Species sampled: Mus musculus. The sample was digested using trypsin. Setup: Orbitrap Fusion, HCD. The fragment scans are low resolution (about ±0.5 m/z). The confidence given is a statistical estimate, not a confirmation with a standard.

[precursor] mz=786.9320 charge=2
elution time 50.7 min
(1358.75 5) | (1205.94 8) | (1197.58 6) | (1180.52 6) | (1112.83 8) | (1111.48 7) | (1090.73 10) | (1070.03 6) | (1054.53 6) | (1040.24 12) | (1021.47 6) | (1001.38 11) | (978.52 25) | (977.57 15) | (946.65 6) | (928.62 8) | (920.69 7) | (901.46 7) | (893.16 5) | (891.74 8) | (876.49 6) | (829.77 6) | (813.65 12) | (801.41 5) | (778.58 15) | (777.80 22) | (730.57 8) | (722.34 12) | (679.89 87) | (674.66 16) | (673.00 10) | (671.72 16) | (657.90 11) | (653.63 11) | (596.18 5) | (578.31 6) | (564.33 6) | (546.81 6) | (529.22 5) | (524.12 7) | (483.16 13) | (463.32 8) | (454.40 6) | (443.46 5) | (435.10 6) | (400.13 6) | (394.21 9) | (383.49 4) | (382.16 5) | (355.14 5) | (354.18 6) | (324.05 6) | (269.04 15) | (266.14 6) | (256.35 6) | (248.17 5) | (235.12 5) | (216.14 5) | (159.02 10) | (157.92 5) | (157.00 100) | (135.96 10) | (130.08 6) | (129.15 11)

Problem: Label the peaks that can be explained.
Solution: 248.17 y(2) +TK, 463.32 y(4) +SK, 920.69 y(9), 977.57 y(10) +G, 1090.73 y(11) +L, 1358.75 y(14) +PGN, 679.89 y(14)(2+), 730.57 y(15)(2+) +T, 483.16 b(5), 596.18 b(6) +L, 653.63 b(7) +G, 1197.58 b(13), 129.15 y(1)-18, 578.31 b(6)-18, 722.34 b(8)-18, 1021.47 b(11)-18, 1180.52 b(13)-17, 777.80 precursor-18(2+)

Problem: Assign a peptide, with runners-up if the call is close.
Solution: (ac)-ATPGNLGSSVLASKTK (prob. 99%)

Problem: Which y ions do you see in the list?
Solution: y2, y4, y9, y10, y11, y14 and y15.

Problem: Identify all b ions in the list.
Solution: b5, b6, b7 and b13.

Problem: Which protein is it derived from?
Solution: Phosphatidylinositol 5-phosphate 4-kinase type-2 alpha (Pip4k2a, O70172), residues 2 to 17.

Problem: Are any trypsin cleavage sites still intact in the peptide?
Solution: 1 skipped, after K14.